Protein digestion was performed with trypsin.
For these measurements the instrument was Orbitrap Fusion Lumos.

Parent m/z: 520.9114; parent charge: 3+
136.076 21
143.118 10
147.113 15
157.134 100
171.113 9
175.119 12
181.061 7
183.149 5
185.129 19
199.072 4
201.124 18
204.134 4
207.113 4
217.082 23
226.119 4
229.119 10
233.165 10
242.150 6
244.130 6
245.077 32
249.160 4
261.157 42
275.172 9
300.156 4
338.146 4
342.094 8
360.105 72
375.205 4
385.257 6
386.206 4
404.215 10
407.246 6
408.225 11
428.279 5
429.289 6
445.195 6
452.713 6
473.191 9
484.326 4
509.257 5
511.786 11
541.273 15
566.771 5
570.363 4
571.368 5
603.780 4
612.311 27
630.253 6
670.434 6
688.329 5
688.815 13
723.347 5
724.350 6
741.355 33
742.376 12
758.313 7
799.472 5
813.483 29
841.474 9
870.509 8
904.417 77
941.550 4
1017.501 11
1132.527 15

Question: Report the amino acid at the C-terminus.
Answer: K (lysine).

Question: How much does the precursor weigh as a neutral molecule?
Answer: In daltons, 1559.712, from (m/z − 1.00728) × 3.

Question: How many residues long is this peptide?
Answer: Length: 14 residues.

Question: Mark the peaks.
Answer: 136.076 immonium Y | 147.113 y(1) | 157.134 a(2) | 185.129 b(2) | 201.124 y(2)-NH3 | 217.082 internal DE-CO | 229.119 internal ID | 245.077 internal DE | 275.172 y(3) | 300.156 b(3) | 338.146 internal EAH | 342.094 internal DED-H2O | 360.105 internal DED | 386.206 y(4)-H2O | 404.215 y(4) | 452.713 y(8)++ | 473.191 internal IDED | 509.257 y(9)++ | 541.273 y(5) | 566.771 y(10)++ | 612.311 y(6) | 723.347 y(7)-H2O | 741.355 y(7) | 904.417 y(8) | 1017.501 y(9) | 1132.527 y(10)

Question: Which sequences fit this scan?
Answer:
  AIDEDIYEAHEGAK, probability 0.99

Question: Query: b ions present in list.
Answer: b2 and b3.

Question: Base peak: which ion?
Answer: The ion a(2) accounts for m/z 157.134: the first 2 residues (AI), charge 1+, minus CO.

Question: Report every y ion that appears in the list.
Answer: y1, y3, y4, y5, y6, y7, y8, y9 and y10.

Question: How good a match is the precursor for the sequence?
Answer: The error is +1.3 ppm, given a calculated m/z of 520.9107.